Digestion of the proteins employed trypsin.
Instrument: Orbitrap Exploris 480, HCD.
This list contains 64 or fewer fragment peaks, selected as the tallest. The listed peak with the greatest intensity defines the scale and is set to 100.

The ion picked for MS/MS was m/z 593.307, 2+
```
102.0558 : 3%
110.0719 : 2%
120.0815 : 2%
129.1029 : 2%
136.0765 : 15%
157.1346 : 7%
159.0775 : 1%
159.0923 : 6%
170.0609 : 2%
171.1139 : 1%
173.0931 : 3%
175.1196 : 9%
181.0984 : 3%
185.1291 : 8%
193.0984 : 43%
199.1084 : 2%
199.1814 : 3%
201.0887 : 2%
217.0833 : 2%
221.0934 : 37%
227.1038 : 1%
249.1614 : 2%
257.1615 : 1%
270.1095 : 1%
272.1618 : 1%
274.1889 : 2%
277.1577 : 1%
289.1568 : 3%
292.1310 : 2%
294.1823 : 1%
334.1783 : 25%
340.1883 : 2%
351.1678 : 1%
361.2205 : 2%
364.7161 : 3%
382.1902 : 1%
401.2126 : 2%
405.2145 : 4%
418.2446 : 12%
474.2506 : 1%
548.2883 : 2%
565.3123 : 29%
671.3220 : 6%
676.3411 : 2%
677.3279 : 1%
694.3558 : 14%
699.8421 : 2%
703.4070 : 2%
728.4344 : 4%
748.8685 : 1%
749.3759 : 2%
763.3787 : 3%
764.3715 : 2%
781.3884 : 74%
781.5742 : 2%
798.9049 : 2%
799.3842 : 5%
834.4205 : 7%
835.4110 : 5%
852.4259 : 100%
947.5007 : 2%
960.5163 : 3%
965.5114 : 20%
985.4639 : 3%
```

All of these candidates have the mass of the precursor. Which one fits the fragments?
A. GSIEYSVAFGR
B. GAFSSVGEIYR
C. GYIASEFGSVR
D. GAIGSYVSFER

Option C: GYIASEFGSVR. Matched b and y fragment ions: 1 for A, 1 for B, 12 for C and 1 for D.

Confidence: fairly high
Matched peaks: 852.4259 is y8 | 781.3884 is y7 | 193.0984 is a2 | 221.0934 is b2 | 565.3123 is y5 | 334.1783 is b3 | 965.5114 is y9 | 136.0765 is imm. Y | 694.3558 is y6 | 418.2446 is y4 | 175.1196 is y1 | 185.1291 is internal-IA | 834.4205 is y8-H2O | 157.1346 is internal-IA-CO | 405.2145 is b4 | 763.3787 is y7-H2O | 102.0558 is imm. E | 548.2883 is y5-NH3 | 361.2205 is y3 | 120.0815 is imm. F | 249.1614 is internal-YI-CO | 401.2126 is y4-NH3 | 274.1889 is y2 | 217.0833 is internal-SE | 292.1310 is internal-FGS | 676.3411 is y6-H2O | 947.5007 is y9-H2O | 159.0775 is internal-AS | 272.1618 is internal-IAS | 277.1577 is internal-YI | 677.3279 is y6-NH3 | 474.2506 is y9-H2O^2+ | 382.1902 is y7-H2O^2+ | 257.1615 is y2-NH3